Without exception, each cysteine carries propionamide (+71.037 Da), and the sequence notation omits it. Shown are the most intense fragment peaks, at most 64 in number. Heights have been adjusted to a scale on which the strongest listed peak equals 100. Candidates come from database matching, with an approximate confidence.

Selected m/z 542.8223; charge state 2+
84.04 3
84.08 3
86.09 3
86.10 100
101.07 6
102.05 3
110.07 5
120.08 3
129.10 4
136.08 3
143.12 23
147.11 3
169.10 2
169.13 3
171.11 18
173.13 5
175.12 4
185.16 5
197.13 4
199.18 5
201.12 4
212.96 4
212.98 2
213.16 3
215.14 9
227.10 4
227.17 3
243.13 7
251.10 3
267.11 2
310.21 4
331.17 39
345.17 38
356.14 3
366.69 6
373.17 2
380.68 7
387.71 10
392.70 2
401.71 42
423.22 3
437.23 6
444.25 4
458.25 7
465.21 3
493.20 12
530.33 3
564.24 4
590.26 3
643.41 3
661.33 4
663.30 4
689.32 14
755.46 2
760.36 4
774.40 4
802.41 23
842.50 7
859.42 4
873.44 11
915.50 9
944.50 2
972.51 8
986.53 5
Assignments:
| m/z | ion |
|---|---|
| 175.12 | y1 +R |
| 530.33 | y4 +LLE |
| 643.41 | y5 +L |
| 842.50 | y7 +AQ |
| 243.13 | b2 +LE |
| 215.14 | a2 |
| 84.04 | imm E-H2O |
| 86.10 | imm L/I |
| 101.07 | imm Q |
| 102.05 | imm E |
Leading candidate: LEAQLLLER
Confidence: fairly high
Modified residues: none; Calculated mass: 1083.6288 Da; Error: +1.1 ppm; Measured neutral mass: 1083.630 Da; Order taken from the database: L1-E2, A3-Q4, L6-E8

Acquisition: organism=Bos taurus. The sample: strain: German Holstein; material: kidney cortex and medulla; medium: total mixed ration, 15% crude protein. Proteolytic enzyme: trypsin. The mass spectrometer used for acquisition was Q Exactive HF.